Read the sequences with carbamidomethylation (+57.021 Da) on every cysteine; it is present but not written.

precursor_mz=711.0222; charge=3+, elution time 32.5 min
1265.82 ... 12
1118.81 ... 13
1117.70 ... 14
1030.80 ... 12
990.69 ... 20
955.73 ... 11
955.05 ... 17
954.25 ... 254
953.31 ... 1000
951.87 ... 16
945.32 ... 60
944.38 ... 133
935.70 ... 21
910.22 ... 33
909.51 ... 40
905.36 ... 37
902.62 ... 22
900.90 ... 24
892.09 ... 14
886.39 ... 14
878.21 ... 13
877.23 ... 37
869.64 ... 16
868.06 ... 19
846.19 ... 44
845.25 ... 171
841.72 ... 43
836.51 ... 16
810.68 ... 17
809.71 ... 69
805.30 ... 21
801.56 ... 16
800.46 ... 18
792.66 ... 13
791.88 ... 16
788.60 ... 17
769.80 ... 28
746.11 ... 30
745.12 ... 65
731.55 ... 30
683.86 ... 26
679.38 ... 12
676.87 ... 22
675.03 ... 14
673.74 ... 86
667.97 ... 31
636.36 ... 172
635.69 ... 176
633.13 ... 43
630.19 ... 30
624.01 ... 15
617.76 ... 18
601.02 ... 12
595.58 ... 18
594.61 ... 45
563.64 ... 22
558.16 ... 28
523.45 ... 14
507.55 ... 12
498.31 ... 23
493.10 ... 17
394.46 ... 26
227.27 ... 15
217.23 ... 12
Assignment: LISEAESHFSQGNHAEAVAK(+6.02)
How sure: 99%
PTMs: a heavy SILAC label on K20
Elemental formula: C85[13C]6H141N27O32
Monoisotopic mass: 2130.0437 Da
Precursor mass error: +0.5 ppm
Intensity explained: 60%
Protein: [PIN+] prion protein RNQ1 (RNQ1, P25367)
Location: 6-25
Peak labels: {"394.46": "y4", "594.61": "y6", "595.58": "y6 M+1", "633.13": "y12++", "635.69": "y18+++ or b12-NH3++", "673.74": "y19+++", "731.55": "y7", "745.12": "y14++", "769.80": "b14++", "805.30": "b15++", "809.71": "y15++", "845.25": "y16++", "902.62": "y9", "905.36": "b17++", "909.51": "y17++", "944.38": "y18-H2O++ or y18-NH3++", "953.31": "y18++"}

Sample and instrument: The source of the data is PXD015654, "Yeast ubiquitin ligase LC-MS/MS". The sample originates from Saccharomyces cerevisiae. Conditions of this sample: material: cells; medium: synthetic complete medium (SILAC light/heavy); time: early logarithmic phase. The proteins had been digested by trypsin. The measurements used LTQ Orbitrap Velos as the mass spectrometer and CID for fragmentation. The fragment scans are low resolution (about ±0.5 m/z).